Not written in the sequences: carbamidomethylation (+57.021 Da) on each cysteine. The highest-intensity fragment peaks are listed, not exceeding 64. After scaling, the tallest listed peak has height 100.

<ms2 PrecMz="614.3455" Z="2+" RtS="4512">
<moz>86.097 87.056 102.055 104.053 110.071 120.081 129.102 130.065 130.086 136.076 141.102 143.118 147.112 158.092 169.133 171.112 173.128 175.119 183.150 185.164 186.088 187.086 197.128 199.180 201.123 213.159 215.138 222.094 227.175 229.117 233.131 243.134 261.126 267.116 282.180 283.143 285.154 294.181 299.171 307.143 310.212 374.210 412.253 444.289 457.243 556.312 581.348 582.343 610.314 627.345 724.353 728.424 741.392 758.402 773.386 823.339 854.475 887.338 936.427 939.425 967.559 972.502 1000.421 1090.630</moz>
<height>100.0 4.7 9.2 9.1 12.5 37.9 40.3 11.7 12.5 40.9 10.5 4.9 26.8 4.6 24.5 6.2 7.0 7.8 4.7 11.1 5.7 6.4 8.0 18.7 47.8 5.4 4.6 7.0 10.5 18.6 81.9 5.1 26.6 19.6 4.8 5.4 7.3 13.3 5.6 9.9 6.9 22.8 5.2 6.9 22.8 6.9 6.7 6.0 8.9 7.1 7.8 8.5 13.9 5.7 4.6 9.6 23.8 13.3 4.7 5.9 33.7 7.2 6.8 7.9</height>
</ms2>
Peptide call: M(+15.99)LLLNAVYFK (confidence 50%); M(+15.99)ILLNAVYFK (confidence 50%)
The I/L forms fit the peaks equally well.
Measured neutral mass: 1226.676 Da
Labelled peaks under the best match: 86.10 is imm(L/I) | 233.13 is a2 | 136.08 is imm(Y) | 129.10 is y1-H2O | 120.08 is imm(F) | 967.56 is y8 | 147.11 is y1 | 261.13 is b2 | 854.48 is y7 | 374.21 is b3 | 457.24 is y3 | 199.18 is internal LL-CO | 741.39 is y6 | 294.18 is y2 | 130.09 is y1-NH3 | 227.18 is internal LL | 104.05 is imm(M) | 197.13 is b2-CH4SO | 285.15 is internal NAV | 627.35 is y5 | 310.21 is b3-CH4SO | 556.31 is y4 | 171.11 is internal AV | 582.34 is precursor-CH4SO^2 | 186.09 is internal NA | 299.17 is internal LNA | 412.25 is internal LLNA | 143.12 is internal AV-CO | 87.06 is imm(N) | 158.09 is internal NA-CO

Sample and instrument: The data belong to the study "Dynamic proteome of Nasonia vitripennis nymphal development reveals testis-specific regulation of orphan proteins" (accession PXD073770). The analysed material came from Nasonia vitripennis. The enzyme used for digestion was trypsin. The mass spectrometer used for acquisition was Q Exactive HF.